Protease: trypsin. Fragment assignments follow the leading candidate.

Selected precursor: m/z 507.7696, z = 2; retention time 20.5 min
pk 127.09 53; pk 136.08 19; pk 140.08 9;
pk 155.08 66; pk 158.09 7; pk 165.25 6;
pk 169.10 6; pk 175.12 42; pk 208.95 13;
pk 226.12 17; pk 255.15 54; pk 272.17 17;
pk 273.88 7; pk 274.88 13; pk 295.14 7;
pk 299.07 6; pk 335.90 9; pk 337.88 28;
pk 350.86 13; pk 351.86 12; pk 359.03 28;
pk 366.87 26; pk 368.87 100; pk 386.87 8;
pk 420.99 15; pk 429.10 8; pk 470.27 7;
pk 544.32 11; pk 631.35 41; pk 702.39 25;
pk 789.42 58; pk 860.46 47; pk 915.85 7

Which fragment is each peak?
* 175.12 = y1 +R
* 544.32 = y4 +QQL
* 631.35 = y5 +S
* 702.39 = y6 +A
* 789.42 = y7 +S
* 860.46 = y8 +A
* 155.08 = b2 +GP
* 226.12 = b3 +A
* 158.09 = y1-17
* 295.14 = b4-18
* 127.09 = a2
* 169.10 = int. PA

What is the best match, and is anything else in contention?
1. GPASASQQLR (0.99)